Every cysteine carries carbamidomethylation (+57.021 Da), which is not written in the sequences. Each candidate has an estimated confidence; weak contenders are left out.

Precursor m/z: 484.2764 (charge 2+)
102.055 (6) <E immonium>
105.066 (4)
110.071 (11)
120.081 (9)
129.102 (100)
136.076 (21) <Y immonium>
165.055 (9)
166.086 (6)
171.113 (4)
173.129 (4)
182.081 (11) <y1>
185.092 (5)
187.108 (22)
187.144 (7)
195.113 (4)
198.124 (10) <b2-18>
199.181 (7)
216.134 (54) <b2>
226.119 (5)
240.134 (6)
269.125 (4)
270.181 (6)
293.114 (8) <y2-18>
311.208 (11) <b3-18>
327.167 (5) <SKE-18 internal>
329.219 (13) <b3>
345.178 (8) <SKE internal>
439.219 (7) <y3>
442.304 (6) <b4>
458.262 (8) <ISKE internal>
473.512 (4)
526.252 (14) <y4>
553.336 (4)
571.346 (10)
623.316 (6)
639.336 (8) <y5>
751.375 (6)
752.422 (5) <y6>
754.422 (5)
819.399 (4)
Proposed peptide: SKLISKEY (prob. 99%)
Modified residues: none
Calculated monoisotopic mass: 966.5386 Da
Mass error: -0.4 ppm
Explained intensity: 44%
Bond coverage: 5 of 7
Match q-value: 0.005
Protein match: uS12 prolyl 3-hydroxylase (C17G10.1, Q09973)
Order taken from the database: S1-K2, K6-E7

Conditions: Species sampled: Caenorhabditis elegans. Proteolytic enzyme: chymotrypsin.